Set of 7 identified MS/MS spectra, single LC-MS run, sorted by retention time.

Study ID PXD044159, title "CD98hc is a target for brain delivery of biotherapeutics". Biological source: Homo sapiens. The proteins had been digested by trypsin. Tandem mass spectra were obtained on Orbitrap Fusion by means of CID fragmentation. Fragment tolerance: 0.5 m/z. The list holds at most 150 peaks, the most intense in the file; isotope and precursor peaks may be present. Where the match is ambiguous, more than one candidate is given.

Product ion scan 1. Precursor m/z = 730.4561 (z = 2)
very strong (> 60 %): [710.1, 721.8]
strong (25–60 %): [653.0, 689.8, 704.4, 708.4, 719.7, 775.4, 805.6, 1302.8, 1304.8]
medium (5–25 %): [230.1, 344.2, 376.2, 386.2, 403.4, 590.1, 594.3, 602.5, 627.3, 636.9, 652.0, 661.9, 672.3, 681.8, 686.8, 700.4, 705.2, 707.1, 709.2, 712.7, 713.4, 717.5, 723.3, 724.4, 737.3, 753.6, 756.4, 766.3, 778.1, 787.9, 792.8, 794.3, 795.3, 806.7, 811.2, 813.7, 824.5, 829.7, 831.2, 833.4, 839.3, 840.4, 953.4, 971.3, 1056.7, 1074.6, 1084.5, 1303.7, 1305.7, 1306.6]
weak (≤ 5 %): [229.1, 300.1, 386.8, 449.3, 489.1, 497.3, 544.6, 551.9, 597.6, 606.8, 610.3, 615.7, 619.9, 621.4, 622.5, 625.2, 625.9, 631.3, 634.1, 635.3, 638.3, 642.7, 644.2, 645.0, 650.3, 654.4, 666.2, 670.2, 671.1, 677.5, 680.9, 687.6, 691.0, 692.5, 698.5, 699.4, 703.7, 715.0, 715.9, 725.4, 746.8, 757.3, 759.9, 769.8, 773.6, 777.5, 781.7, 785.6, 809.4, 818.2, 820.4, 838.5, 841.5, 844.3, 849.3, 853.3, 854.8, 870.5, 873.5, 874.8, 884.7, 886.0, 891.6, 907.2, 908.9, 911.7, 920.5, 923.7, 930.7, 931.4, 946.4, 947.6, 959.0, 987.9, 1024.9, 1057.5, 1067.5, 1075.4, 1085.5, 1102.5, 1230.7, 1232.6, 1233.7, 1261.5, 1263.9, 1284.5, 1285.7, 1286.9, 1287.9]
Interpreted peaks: y1 +K(tmt) (376.2), y4 +NTL (704.4), y5 +E (833.4), y7 +QI (1074.6), b1 +(tmt)-R (386.2), b3 +QI (627.3), b4 +E (756.4), b5 +N (870.5), b7 +TL (1084.5), b2-17 (497.3), b3-17 (610.3), precursor-18^2+ (721.8), y4 M+1 (705.2), b4 M+1 (757.3), y7 M+1 (1075.4), b7 M+1 (1085.5)
Rank 1: (tmt)-RQIENTLK(tmt) (secure)
Measured neutral mass: 1458.898 Da; Order taken from the database: Q2-I3, T6-L7

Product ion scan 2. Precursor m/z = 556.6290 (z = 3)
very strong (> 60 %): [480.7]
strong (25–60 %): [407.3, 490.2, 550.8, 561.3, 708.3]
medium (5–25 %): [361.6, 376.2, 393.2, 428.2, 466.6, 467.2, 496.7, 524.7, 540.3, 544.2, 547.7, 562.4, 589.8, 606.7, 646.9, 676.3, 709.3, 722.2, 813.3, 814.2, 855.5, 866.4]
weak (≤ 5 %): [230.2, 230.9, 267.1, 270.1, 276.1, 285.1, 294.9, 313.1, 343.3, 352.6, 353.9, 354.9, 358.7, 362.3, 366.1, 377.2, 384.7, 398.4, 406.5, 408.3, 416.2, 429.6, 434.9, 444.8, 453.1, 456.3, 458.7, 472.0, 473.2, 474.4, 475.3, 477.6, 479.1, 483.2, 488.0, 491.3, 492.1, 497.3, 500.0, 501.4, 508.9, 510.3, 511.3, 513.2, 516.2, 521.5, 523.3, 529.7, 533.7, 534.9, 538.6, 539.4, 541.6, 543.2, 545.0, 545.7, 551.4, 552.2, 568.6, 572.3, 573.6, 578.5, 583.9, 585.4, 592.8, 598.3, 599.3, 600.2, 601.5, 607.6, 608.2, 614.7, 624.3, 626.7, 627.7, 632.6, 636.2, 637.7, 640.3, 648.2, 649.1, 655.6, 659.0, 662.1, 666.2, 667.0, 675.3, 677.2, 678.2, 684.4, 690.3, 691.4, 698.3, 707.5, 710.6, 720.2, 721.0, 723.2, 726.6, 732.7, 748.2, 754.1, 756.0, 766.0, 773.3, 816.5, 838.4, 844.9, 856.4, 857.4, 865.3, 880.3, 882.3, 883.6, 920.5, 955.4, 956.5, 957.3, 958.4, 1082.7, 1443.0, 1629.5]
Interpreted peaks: y1 +K(tmt) (376.2), y2 +N (490.2), y3 +A (561.3), y4 +F (708.3), y5 +F (855.5), y5^2+ (428.2), y6^2+ +H (496.7), b4 (676.3), b5 +H (813.3), b5^2+ (407.3), b6^2+ +F (480.7), b8^2+ +FA (589.8), y3-18 (543.2), y3-17 (544.2), y4-17 (691.4), b9^2+ or y9-18^2+ (646.9), precursor-18^3+ (550.8), y1 M+1 (377.2), y2 M+1 (491.3), y3 M+1 (562.4), b4 M+1 (677.2), y4 M+1 (709.3), b5 M+1 (814.2), y5 M+1 (856.4)
Rank 1: (tmt)-QGTC(cam)HFFANK(tmt) (secure)
Measured neutral mass: 1666.865 Da; Order taken from the database: Q1-C4

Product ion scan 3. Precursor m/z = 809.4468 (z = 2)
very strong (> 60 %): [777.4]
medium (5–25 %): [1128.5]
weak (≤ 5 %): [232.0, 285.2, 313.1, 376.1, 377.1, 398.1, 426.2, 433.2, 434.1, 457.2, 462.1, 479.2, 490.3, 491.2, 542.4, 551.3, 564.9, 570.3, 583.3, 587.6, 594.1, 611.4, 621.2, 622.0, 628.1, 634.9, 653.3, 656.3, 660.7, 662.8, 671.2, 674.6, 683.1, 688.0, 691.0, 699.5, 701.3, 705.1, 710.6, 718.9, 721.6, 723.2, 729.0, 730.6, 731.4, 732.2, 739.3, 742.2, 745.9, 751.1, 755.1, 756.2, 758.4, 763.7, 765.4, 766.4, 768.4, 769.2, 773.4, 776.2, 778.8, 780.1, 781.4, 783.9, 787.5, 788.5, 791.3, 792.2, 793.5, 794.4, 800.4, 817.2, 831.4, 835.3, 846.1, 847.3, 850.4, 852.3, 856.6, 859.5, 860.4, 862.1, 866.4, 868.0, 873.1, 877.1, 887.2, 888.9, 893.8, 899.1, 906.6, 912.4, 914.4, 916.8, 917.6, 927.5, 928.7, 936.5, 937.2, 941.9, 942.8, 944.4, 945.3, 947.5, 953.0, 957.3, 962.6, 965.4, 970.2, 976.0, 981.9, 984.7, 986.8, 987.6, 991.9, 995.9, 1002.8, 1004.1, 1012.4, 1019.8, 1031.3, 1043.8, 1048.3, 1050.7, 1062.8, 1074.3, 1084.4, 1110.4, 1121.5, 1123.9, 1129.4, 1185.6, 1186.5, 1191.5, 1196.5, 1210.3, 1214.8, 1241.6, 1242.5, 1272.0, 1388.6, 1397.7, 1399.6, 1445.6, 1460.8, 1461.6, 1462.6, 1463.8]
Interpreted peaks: y8 (1128.5), b2 +(tmt)-M(ox)I (490.3), b2 M+1 (491.2), y8 M+1 (1129.4)
Rank 1: (tmt)-M(ox)IPSLC(cam)THGK(tmt) (probable)
Measured neutral mass: 1616.879 Da; Order taken from the database: M1-I2, P3-K10

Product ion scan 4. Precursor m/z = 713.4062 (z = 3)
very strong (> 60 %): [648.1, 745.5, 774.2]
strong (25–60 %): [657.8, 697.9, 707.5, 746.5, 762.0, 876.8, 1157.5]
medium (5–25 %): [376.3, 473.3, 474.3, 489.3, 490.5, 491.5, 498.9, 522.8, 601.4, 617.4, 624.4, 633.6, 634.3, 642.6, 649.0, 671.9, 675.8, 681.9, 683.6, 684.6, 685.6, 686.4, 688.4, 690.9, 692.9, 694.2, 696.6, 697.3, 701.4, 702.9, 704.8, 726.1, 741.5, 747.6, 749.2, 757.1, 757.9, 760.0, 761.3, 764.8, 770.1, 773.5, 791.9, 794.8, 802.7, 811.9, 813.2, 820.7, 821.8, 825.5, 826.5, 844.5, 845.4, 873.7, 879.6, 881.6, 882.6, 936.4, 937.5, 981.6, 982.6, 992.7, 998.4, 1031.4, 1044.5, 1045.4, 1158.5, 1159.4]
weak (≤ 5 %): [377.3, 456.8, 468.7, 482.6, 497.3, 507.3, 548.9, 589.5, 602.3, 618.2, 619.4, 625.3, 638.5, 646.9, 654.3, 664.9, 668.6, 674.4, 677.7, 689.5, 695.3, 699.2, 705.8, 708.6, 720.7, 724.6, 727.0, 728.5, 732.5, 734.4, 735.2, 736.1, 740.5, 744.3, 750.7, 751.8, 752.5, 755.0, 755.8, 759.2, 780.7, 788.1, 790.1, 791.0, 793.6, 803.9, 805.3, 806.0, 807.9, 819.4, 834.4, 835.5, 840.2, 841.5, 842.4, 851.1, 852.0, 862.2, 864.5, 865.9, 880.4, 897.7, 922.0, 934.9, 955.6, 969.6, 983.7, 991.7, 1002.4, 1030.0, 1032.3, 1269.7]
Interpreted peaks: y1 +K(tmt) (376.3), y2 +L (489.3), y3 +Q (617.4), y5 +GA (745.5), y6 +V (844.5), y7 +H (981.6), y7^2+ (491.5), b7 (1044.5), b7^2+ (522.8), b8 +I (1157.5), b9^2+ +H (648.1), b10^2+ +V (697.3), b11^2+ +G (726.1), b12^2+ +A (761.3), b13^2+ +Q (825.5), y4 or b10-18^2+ (688.4), precursor-18^3+ (707.5), y1 M+1 (377.3), y5 M+1 (746.5), y6 M+1 (845.4), b8 M+1 (1158.5)
Rank 1: (tmt)-SLSSYNYIHVGAQLK(tmt) (secure)
Measured neutral mass: 2137.197 Da; Order taken from the database: S1-Y7

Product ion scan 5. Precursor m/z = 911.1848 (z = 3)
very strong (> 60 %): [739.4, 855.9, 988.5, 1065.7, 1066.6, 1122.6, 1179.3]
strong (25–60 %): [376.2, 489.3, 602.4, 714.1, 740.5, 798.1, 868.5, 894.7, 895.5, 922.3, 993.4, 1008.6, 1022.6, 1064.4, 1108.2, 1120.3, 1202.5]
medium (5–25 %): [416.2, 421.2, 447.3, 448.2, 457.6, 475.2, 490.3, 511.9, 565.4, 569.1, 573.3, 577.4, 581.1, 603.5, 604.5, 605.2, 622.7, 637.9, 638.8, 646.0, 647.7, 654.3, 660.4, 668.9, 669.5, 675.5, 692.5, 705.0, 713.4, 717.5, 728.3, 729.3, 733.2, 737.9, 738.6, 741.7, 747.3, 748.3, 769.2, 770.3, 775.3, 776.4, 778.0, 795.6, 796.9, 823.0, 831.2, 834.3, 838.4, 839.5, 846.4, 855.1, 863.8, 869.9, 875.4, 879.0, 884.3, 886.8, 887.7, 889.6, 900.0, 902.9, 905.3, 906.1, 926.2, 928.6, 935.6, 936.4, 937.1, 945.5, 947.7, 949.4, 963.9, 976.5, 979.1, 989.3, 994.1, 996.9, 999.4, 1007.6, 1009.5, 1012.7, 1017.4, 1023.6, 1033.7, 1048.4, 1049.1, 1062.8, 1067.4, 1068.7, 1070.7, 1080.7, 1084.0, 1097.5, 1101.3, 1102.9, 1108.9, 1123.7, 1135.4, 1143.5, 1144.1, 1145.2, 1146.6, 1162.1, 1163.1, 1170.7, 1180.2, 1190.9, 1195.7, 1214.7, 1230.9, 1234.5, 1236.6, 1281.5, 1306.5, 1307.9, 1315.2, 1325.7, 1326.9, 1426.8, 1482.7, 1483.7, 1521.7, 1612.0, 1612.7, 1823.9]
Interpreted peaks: y1 +K(tmt) (376.2), y2 +L (489.3), y3 +I (602.4), y4 +H (739.4), y5 +V (838.4), y7 +LA (1022.6), y7^2+ (511.9), b3 +(tmt)-LTE (573.3), b4 +S (660.4), b5 +S (747.3), b8 +PYG (1064.4), b11^2+ +PYT (713.4), b12 +G (1482.7), b16^2+ (947.7), b17^2+ +V (996.9), b18^2+ +H (1065.7), y15-18^2+ (935.6), b5-18 (729.3), b9-18 (1143.5), b10-18 (1306.5), b13-18^2+ (796.9), precursor-18^3+ (905.3), y4 M+1 (740.5), y7 M+1 (1023.6)
Rank 1: (tmt)-LTESSPYGPYTGQVLAVHILK(tmt) (secure)
Measured neutral mass: 2730.533 Da; Order taken from the database: L1-E3, P6-G8, P9-T11, Q13-V14, L15-A16

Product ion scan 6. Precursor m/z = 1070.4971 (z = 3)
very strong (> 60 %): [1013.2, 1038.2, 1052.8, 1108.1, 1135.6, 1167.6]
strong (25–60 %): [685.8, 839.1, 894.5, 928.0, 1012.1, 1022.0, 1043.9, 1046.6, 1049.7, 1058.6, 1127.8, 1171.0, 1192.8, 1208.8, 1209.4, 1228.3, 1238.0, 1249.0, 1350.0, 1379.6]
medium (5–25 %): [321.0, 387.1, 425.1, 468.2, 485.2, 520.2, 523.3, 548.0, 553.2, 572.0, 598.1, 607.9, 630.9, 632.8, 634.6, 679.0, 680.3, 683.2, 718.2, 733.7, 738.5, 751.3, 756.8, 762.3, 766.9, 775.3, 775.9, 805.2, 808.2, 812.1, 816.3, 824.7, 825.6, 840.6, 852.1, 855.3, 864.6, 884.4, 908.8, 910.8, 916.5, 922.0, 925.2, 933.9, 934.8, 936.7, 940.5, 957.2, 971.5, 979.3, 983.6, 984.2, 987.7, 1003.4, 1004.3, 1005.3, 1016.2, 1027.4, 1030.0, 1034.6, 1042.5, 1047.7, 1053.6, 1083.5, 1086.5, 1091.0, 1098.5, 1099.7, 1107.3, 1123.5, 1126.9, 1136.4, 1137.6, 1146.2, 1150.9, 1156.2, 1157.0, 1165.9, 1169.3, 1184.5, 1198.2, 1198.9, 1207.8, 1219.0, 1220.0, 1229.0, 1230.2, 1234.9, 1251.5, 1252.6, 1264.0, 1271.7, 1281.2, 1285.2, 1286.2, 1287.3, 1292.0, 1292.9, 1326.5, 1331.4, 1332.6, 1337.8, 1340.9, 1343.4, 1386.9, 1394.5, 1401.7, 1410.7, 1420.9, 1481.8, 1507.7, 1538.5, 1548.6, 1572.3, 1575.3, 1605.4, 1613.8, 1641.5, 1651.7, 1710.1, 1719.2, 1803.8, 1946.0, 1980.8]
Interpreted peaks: y6^2+ (485.2), y15^2+ (933.9), y19^2+ (1107.3), y20^2+ +G (1135.6), y21^2+ +F (1208.8), y22^2+ +G (1238.0), y23^2+ +S (1281.2), y26^2+ +GTT (1410.7), b9 (940.5), b11 +GT (1098.5), y17^2+ or b21^2+ (1013.2), b12-18 or y8-18 (1167.6)
Rank 1: (ac)-SLFGTTSGFGTSGTSMFGSATTDNHNPMK(tmt) (probable)
Measured neutral mass: 3208.469 Da; Order taken from the database: S1-F3, G4-T6, S12-T14, S15-D23, N24-K29

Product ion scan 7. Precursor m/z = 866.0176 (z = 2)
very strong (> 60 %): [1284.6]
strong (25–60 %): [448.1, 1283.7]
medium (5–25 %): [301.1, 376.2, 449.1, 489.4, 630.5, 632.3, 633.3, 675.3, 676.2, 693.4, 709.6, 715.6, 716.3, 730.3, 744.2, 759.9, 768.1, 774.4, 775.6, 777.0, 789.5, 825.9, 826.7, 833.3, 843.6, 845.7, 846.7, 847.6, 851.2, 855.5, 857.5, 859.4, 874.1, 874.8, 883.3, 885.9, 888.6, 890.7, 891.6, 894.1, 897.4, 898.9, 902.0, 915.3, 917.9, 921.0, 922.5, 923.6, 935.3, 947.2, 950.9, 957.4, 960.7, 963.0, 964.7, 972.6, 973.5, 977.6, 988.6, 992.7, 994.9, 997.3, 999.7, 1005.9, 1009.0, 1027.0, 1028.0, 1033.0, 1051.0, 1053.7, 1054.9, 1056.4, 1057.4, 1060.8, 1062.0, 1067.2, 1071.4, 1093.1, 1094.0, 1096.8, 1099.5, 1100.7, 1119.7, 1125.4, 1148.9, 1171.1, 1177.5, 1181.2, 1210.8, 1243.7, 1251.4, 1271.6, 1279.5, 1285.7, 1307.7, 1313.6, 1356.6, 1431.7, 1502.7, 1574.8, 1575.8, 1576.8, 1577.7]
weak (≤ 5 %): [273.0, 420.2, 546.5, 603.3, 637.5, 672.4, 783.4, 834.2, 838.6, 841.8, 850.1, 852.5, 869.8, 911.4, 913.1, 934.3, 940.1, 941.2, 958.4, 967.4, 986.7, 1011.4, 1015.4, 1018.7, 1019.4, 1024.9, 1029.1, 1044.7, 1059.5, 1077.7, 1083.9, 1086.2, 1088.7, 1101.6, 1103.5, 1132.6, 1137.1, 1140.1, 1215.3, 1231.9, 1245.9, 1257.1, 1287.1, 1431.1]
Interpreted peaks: y1 +K(tmt) (376.2), y2 +L (489.4), y3 +W (675.3), y4 +V (774.4), y7 +PEV (1099.5), y9 +PS (1283.7), b1 +(tmt)-A (301.1), b2 +F (448.1), b4 +PS (632.3), b7 +PEV (957.4), b8 +V (1056.4), y5-18 (855.5), a1 (273.0), a2 (420.2), b2 M+1 (449.1), b4 M+1 (633.3), y3 M+1 (676.2), b7 M+1 (958.4), b8 M+1 (1057.4)
Rank 1: (tmt)-AFPSPEVVWLK(tmt) (secure)
Measured neutral mass: 1730.021 Da; Order taken from the database: P3-S4, P5-V7